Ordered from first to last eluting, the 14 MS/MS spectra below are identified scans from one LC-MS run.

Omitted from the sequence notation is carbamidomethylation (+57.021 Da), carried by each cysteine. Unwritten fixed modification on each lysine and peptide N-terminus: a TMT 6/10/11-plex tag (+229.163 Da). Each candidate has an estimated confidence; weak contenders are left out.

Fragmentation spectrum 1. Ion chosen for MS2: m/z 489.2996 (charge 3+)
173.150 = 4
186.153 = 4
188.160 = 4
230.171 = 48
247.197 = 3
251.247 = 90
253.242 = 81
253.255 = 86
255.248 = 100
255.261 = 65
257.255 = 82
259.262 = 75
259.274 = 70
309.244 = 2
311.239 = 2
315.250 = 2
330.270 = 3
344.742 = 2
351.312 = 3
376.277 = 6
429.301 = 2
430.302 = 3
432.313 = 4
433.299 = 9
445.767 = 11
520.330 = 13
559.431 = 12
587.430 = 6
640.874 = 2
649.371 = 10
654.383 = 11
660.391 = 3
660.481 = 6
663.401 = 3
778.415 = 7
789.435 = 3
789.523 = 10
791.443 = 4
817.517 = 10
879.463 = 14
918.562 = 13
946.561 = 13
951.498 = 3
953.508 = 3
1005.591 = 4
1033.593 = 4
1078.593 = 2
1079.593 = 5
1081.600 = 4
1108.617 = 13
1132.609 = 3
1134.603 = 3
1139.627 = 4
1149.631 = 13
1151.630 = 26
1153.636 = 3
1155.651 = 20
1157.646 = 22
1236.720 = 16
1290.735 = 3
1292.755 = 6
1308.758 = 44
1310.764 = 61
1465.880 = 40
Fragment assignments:
whole tag: 230.171
precursor: 1465.880
y6: 879.463
a4: 918.562
y3: 520.330
b4: 946.561
a1: 559.431
b3: 817.517
y4: 649.371
a3: 789.523
y2: 433.299
y5: 778.415
y1: 376.277
a2: 660.481
b1: 587.430
b5: 1033.593
b2^2+: 344.742
Call: KTEESGK (prob. 90%)
PTMs: only the fixed ones
Chemical formula: C55[13C]12H115N12[15N]3O20
Source protein: ZP domain-containing protein (MGAL_10B011362, A0A8B6EEC2)
Measured neutral mass: 1464.877 Da

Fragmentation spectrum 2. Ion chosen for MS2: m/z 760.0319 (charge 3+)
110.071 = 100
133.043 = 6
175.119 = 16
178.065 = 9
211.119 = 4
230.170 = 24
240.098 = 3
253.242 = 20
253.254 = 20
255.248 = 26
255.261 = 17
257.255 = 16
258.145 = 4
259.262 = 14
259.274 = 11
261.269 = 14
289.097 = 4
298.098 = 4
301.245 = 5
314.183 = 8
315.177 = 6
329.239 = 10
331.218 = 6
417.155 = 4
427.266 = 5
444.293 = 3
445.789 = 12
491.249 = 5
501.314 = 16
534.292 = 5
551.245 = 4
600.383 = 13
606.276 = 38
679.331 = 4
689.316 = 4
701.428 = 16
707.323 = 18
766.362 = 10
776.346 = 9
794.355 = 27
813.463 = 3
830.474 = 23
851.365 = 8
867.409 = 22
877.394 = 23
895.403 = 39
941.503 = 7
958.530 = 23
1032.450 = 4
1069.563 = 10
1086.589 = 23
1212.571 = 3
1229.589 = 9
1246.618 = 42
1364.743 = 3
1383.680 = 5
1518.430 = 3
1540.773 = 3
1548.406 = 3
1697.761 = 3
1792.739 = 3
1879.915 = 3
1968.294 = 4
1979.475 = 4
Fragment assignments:
imm. H: 110.071
y11: 1246.618
b6: 895.403
b3: 606.276
b5: 794.355
whole tag: 230.170
y8: 830.474
y10: 1086.589
b6-H2O: 877.394
y9: 958.530
a6: 867.409
b4: 707.323
y7: 701.428
y5: 501.314
y1: 175.119
y6: 600.383
a5: 766.362
y10-NH3: 1069.563
y11-NH3: 1229.589
b5-H2O: 776.346
y3-NH3: 314.183
y9-NH3: 941.503
imm. C(cam): 133.043
b1: 331.218
b2: 491.249
y12: 1383.680
y4-NH3: 427.266
a4: 679.331
b4-H2O: 689.316
int(CQ): 289.097
int(TVG): 258.145
int(HC): 298.098
int(CQQ): 417.155
y4: 444.293
Call: TCDTSTHCQQETVGLGVR (prob. 99%)
PTMs: only the fixed ones
Chemical formula: C88[13C]4H153N28[15N]O34S2
Source protein: UPAR/Ly6 domain-containing protein (MGAL_10B032446, A0A8B6H0E9)
Measured neutral mass: 2277.074 Da

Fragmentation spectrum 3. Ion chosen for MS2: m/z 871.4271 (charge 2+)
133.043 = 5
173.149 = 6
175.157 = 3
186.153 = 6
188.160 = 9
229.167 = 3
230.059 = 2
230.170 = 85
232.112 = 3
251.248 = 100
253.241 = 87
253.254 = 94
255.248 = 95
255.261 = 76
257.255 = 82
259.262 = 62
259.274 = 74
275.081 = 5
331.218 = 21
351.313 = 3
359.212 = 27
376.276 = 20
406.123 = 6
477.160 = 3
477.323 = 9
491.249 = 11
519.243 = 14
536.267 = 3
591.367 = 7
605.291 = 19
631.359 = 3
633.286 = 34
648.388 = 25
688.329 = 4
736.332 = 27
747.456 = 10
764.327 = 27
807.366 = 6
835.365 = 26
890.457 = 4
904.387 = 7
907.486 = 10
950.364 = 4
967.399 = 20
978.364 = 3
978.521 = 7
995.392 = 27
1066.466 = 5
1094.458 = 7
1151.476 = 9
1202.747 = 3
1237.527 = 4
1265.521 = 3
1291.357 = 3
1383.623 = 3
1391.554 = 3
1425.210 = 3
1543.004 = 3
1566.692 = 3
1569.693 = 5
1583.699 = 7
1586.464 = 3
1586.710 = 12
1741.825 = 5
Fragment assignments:
whole tag: 230.170
b3: 633.286
b4: 764.327
b1: 359.212
a4: 736.332
b6: 995.392
b5: 835.365
y4: 648.388
a1: 331.218
a6: 967.399
y1: 376.276
a3: 605.291
b2: 519.243
a2: 491.249
y5: 747.456
y6: 907.486
y2: 477.323
b8: 1151.476
y7: 978.521
y3: 591.367
b7: 1094.458
a5: 807.366
int(CNM): 406.123
a7: 1066.466
imm. C(cam): 133.043
y6-NH3: 890.457
a9: 1237.527
b6-NH3: 978.364
int(CNMA): 477.160
y4-NH3: 631.359
b9: 1265.521
Call: ECNMACVGNTK (prob. 99%)
PTMs: only the fixed ones
Chemical formula: C64[13C]8H122N18[15N]2O23S3
Source protein: CSMD (MGAL_10B076815, A0A8B6GEX6)
Measured neutral mass: 1740.840 Da

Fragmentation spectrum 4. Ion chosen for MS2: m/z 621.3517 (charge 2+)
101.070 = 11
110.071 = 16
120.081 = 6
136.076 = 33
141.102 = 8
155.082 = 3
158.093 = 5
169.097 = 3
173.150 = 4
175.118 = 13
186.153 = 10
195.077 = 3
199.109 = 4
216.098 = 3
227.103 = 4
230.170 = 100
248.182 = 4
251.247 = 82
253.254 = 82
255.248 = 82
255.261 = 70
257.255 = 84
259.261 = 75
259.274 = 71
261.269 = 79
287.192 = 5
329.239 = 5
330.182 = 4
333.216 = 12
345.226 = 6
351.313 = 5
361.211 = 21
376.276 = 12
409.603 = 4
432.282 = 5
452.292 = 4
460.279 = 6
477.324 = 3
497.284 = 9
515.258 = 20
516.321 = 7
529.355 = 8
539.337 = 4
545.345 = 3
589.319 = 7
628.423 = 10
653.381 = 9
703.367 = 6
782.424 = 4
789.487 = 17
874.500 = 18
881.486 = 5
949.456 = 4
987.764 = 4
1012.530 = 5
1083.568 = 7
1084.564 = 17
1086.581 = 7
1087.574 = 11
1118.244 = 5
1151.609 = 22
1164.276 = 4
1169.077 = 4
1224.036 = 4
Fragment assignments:
whole tag: 230.170
imm. Y: 136.076
b1: 361.211
y1: 376.276
a1: 333.216
y4: 653.381
b3: 589.319
b2: 460.279
b5: 703.367
y6: 881.486
a2: 432.282
y5: 782.424
y2: 539.337
Call: MVEGGYK (prob. 90%)
PTMs: only the fixed ones
Chemical formula: C50[13C]8H94N10[15N]2O15S
Source protein: Protein DJ-1 (MGAL_10B078820, A0A8B6HEF8)
Measured neutral mass: 1240.689 Da

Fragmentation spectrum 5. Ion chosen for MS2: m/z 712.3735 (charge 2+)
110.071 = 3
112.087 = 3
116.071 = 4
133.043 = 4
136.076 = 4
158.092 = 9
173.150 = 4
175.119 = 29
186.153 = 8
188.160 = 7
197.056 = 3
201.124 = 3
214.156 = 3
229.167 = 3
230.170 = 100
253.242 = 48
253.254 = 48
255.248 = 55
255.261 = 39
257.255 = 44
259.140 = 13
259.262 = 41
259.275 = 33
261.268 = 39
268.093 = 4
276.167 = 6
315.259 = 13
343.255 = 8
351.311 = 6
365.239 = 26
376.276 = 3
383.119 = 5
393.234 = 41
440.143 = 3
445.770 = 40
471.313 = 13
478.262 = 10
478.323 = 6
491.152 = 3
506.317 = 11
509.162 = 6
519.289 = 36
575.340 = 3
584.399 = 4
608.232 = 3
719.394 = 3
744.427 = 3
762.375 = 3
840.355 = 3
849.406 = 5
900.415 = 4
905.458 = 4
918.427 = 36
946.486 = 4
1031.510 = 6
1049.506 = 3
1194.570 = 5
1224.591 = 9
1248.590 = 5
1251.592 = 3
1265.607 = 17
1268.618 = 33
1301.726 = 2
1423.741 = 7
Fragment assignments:
whole tag: 230.170
y1: 175.119
y2-NH3: 259.140
b2: 471.313
a1: 315.259
y4: 478.262
y1-NH3: 158.092
b1: 343.255
precursor: 1423.741
y2: 276.167
b6: 946.486
b3: 584.399
imm. C(cam): 133.043
y7: 840.355
imm. R-NH3: 112.087
b4: 744.427
Call: IQLCSDTTTR (prob. 90%)
PTMs: only the fixed ones
Chemical formula: C55[13C]4H103N16[15N]O21S
Source protein: Meckelin (MGAL_10B013412, A0A8B6DT03)
Measured neutral mass: 1422.732 Da

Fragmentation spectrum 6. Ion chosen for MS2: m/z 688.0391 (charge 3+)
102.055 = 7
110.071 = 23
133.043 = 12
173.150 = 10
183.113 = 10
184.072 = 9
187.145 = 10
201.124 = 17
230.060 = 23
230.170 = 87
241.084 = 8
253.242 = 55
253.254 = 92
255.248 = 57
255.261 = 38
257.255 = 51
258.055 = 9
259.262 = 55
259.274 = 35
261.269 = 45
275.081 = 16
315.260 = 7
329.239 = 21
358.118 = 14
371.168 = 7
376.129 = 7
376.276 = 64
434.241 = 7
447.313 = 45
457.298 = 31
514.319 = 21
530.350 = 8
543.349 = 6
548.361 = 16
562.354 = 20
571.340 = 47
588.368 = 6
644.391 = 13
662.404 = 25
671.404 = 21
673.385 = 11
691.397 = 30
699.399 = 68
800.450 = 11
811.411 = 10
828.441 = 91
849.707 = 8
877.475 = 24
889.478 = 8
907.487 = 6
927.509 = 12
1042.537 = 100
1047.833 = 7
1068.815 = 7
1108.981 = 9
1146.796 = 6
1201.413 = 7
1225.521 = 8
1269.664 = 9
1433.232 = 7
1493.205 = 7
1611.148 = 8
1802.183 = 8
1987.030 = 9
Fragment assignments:
b8: 1042.537
b6: 828.441
whole tag: 230.170
b5: 699.399
y1: 376.276
b4: 571.340
y2: 447.313
b2: 457.298
y4: 662.404
b3: 514.319
a5: 671.404
b1: 329.239
y3: 548.361
y4-H2O: 644.391
b7: 927.509
a6: 800.450
b6-NH3: 811.411
b10: 1269.664
y6-H2O: 889.478
y3-H2O: 530.350
int(QGGQ): 371.168
imm. E: 102.055
a4: 543.349
y6: 907.487
Call: VQGGQEVDINMNTAK (prob. 99%)
PTMs: only the fixed ones
Chemical formula: C81[13C]8H150N22[15N]2O29S
Source protein: Hemicentin (MGAL_10B047027, A0A8B6FU41)
Measured neutral mass: 2061.095 Da

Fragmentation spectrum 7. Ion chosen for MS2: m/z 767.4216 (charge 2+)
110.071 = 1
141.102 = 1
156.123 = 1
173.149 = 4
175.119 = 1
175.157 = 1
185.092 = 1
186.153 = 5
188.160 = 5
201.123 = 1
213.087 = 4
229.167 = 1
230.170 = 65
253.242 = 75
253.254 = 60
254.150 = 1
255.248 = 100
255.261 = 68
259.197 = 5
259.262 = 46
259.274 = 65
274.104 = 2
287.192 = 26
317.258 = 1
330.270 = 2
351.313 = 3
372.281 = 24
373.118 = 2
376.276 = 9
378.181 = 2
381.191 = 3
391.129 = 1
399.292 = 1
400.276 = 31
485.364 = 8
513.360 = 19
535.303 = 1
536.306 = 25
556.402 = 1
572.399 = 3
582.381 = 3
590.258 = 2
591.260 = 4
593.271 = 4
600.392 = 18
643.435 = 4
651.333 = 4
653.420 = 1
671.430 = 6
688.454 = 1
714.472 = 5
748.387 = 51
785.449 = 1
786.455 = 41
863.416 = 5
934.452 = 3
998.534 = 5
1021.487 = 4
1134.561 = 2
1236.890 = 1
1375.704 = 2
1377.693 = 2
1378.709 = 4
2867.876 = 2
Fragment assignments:
whole tag: 230.170
y4: 748.387
b6: 786.455
b2: 400.276
b1: 287.192
y2: 536.306
a2: 372.281
b3: 513.360
b4: 600.392
y1: 376.276
a3: 485.364
b5: 671.430
b8: 998.534
a1: 259.197
y5: 863.416
y3: 651.333
a5: 643.435
y7: 1021.487
a4: 572.399
b4-H2O: 582.381
y6: 934.452
int(SAD): 274.104
y8: 1134.561
int(PDC): 373.118
b5-H2O: 653.420
Call: GLLSADPDCK (prob. 99%)
PTMs: only the fixed ones
Chemical formula: C60[13C]8H114N14[15N]2O21S
Source protein: Aconitate hydratase, mitochondrial (MGAL_10B008954, A0A8B6CGZ3)
Measured neutral mass: 1532.829 Da

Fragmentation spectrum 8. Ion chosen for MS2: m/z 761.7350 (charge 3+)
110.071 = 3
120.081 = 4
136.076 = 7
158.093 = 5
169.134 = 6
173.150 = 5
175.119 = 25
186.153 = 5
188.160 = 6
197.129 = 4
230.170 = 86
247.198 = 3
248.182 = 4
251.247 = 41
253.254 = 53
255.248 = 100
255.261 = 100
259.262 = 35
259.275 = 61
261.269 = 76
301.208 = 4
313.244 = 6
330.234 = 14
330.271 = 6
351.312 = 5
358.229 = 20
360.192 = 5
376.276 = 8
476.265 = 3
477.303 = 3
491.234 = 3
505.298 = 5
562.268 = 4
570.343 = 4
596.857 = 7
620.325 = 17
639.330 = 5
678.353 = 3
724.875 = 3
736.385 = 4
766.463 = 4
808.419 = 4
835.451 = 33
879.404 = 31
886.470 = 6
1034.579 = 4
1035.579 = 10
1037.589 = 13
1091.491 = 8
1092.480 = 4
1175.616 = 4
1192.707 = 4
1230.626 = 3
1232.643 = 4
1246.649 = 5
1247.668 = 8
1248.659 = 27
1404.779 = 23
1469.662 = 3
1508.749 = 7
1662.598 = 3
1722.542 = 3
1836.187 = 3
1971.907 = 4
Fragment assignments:
whole tag: 230.170
y7: 835.451
b6: 879.404
y1: 175.119
y10: 1404.779
b1: 358.229
b3: 620.325
a1: 330.234
b8: 1091.491
imm. Y: 136.076
y8^2+: 596.857
b2: 505.298
y1-NH3: 158.093
int(PVY): 360.192
y5: 639.330
int(PDK): 570.343
y8: 1192.707
imm. F: 120.081
int(PDKPV): 766.463
int(PVYMA): 562.268
a2: 477.303
y4: 476.265
int(PVYM): 491.234
b9^2+: 724.875
Call: QFDGSDPDKPVYMAVR (prob. 99%)
PTMs: only the fixed ones
Chemical formula: C96[13C]8H161N23[15N]2O30S
Source protein: Cytochrome b5 heme-binding domain-containing protein (MGAL_10B090606, A0A8B6EGJ7)
Measured neutral mass: 2282.183 Da

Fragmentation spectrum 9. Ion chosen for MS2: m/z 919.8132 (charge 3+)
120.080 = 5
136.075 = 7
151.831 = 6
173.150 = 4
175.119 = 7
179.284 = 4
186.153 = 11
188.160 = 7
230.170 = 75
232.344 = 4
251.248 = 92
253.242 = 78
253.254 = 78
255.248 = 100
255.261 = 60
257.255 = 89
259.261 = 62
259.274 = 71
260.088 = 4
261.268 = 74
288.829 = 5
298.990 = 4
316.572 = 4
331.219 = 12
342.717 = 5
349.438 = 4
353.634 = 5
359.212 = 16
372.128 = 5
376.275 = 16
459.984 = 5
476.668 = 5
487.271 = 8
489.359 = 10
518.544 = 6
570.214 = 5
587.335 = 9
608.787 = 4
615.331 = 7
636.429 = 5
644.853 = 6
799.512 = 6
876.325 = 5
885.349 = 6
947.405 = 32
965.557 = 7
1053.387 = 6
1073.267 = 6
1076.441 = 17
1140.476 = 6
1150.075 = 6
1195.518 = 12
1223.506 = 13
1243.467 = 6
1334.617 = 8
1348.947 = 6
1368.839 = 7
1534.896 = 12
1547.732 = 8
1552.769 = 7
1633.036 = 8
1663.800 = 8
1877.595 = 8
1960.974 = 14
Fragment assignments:
whole tag: 230.170
b6: 947.405
b7: 1076.441
b1: 359.212
y1: 376.275
b8: 1223.506
y9: 1534.896
a1: 331.219
a8: 1195.518
y2: 489.359
a3: 587.335
b2: 487.271
y6: 965.557
b3: 615.331
y3: 636.429
imm. F: 120.080
Call: EQQCGDEFPKDNTNFLK (prob. 90%)
PTMs: only the fixed ones
Chemical formula: C112[13C]12H192N27[15N]3O38S
Source protein: Protein sleepless (MGAL_10B075248, A0A8B6EIQ6)
Measured neutral mass: 2756.418 Da

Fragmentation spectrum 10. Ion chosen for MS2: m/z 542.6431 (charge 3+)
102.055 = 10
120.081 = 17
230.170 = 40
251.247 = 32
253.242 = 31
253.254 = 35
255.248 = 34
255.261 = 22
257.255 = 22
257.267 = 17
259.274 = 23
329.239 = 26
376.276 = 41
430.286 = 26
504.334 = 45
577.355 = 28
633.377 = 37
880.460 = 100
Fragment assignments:
b6: 880.460
y3: 504.334
y1: 376.276
whole tag: 230.170
y4: 633.377
b3: 577.355
b2: 430.286
b1: 329.239
imm. F: 120.081
imm. E: 102.055
Call: VTFTSDIEGAK (prob. 99%)
PTMs: only the fixed ones
Chemical formula: C67[13C]8H122N14[15N]2O23
Source protein: Uncharacterized protein (MGAL_10B007857, A0A8B6DKJ4)
Measured neutral mass: 1624.907 Da

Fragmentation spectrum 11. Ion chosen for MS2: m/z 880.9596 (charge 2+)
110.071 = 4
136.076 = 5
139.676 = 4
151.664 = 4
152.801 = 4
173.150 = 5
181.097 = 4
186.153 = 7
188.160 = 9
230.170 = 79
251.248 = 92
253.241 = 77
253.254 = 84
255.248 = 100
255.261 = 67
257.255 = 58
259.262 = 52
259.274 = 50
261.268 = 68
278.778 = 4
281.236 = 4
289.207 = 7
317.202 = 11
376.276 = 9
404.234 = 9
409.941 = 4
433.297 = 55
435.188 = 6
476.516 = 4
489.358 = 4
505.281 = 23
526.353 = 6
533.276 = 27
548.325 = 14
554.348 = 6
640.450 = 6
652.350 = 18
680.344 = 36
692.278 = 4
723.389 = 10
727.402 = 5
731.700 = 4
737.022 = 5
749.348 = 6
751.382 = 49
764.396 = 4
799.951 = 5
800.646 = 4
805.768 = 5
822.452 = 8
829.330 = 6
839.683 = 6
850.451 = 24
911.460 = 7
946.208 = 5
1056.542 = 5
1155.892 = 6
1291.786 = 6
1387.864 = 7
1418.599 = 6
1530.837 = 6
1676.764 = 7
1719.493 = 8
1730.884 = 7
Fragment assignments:
whole tag: 230.170
y2: 433.297
b5: 751.382
b4: 680.344
b3: 533.276
b6: 850.451
a3: 505.281
a4: 652.350
y3: 548.325
b1: 317.202
a5: 723.389
y1: 376.276
b2: 404.234
a6: 822.452
y6: 911.460
a1: 289.207
int(SEFA): 435.188
y5: 764.396
Call: SSEFAVFSEDGK (prob. 99%)
PTMs: only the fixed ones
Chemical formula: C73[13C]8H123N15[15N]2O26
Measured neutral mass: 1759.905 Da

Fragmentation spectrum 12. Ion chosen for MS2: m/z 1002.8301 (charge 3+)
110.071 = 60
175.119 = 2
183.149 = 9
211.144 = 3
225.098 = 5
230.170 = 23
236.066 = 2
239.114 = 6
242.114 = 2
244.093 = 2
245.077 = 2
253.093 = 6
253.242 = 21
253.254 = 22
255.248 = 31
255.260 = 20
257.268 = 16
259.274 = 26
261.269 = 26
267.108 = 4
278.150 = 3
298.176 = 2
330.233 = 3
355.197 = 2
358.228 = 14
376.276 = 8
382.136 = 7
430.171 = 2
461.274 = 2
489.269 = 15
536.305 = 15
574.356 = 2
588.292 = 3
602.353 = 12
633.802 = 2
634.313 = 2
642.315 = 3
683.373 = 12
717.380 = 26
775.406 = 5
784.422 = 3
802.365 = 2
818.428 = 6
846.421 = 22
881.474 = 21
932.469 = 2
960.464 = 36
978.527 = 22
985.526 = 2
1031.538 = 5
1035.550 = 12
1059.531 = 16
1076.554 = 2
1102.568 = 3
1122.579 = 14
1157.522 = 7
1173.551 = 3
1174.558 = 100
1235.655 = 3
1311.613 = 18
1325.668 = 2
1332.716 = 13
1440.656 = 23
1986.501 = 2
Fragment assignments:
b8: 1174.558
imm. H: 110.071
b6: 960.464
b4: 717.380
b10: 1440.656
whole tag: 230.170
b5: 846.421
y6: 978.527
y5: 881.474
b9: 1311.613
b7: 1059.531
b2: 489.269
y2: 536.305
y8: 1122.579
b1: 358.228
y10: 1332.716
y7: 1035.550
b3: 602.353
y3: 683.373
int(PI-CO): 183.149
y1: 376.276
int(DHE): 382.136
int(DH): 253.093
int(HE-CO): 239.114
a5: 818.428
y12-NH3^2+: 775.406
a7: 1031.538
int(DH-CO): 225.098
int(HE): 267.108
a1: 330.233
y4: 784.422
int(PI): 211.144
y9: 1235.655
b11^2+: 802.365
int(HEY): 430.171
int(PIS): 298.176
a3: 574.356
a6: 932.469
int(DE): 245.077
a2: 461.274
int(PISG): 355.197
int(SGP): 242.114
int(EN): 244.093
Call: QMLDENVDHEYAPISGPPTFCK (prob. 99%)
PTMs: only the fixed ones
Chemical formula: C127[13C]8H206N30[15N]2O41S2
Source protein: Aspartate aminotransferase (MGAL_10B071831, A0A8B6G9A0)
Measured neutral mass: 3005.468 Da

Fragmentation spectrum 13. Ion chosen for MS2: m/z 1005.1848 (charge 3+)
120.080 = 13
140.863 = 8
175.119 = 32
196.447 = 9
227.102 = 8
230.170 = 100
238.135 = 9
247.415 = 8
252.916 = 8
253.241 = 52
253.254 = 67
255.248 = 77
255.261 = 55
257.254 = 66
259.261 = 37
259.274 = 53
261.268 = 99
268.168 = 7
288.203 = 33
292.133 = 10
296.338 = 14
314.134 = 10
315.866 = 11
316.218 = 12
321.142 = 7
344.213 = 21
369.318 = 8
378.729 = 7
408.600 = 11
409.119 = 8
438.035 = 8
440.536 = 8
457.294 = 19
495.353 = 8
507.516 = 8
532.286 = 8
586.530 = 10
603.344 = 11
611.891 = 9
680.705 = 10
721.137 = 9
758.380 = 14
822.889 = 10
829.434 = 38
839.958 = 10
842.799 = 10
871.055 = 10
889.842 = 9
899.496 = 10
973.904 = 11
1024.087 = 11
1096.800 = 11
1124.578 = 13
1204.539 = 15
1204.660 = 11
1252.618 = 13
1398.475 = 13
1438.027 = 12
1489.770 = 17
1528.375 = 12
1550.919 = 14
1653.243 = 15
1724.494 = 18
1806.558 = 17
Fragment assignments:
whole tag: 230.170
y7: 829.434
y2: 288.203
y1: 175.119
b1: 344.213
b2: 457.294
b9: 1204.539
b5: 758.380
y10: 1252.618
imm. F: 120.080
a1: 316.218
y5: 603.344
Call: NLADDTTEDSLKEFFPESVEIR (prob. 90%)
PTMs: only the fixed ones
Chemical formula: C127[13C]8H211N29[15N]2O46
Source protein: Nucleolin (MGAL_10B047439, A0A8B6EPX2)
Measured neutral mass: 3012.533 Da

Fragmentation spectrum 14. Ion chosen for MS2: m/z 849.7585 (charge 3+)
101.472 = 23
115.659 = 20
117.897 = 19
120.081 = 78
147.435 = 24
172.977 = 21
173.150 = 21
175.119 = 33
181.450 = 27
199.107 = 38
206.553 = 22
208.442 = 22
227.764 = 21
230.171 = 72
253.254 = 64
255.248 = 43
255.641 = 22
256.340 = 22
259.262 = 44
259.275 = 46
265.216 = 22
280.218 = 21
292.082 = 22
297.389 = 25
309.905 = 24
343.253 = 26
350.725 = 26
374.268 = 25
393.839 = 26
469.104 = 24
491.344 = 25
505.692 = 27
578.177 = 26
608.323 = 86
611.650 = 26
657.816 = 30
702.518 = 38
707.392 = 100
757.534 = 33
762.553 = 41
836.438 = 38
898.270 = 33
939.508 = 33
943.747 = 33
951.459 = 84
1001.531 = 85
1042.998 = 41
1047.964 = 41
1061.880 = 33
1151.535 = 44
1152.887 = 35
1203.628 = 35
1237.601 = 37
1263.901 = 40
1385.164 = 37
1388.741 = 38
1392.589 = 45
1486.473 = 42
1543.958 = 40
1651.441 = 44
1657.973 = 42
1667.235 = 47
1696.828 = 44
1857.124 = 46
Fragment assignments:
b5: 707.392
b4: 608.323
y9-CH4SO: 1001.531
b7: 951.459
imm. F: 120.081
whole tag: 230.171
b9: 1151.535
b6: 836.438
y1: 175.119
Call: ASYGVEDAEFAITQLAQTTM[Oxidation]R (prob. 90%)
PTMs: oxidation on M20
Chemical formula: C107[13C]4H176N27[15N]O38S
Measured neutral mass: 2546.254 Da

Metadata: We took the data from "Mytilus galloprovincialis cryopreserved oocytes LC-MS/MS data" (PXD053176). The analysed material came from Mytilus galloprovincialis. Conditions of this sample: material: oocytes; multiplexed conditions: seawater control, DMSO 1.5 M, ethylene glycol 1.5 M, each cryoprotectant with flash freezing or monitored slow freezing; fraction: 4. Enzyme: trypsin. Note that the instrument was LTQ Orbitrap Elite.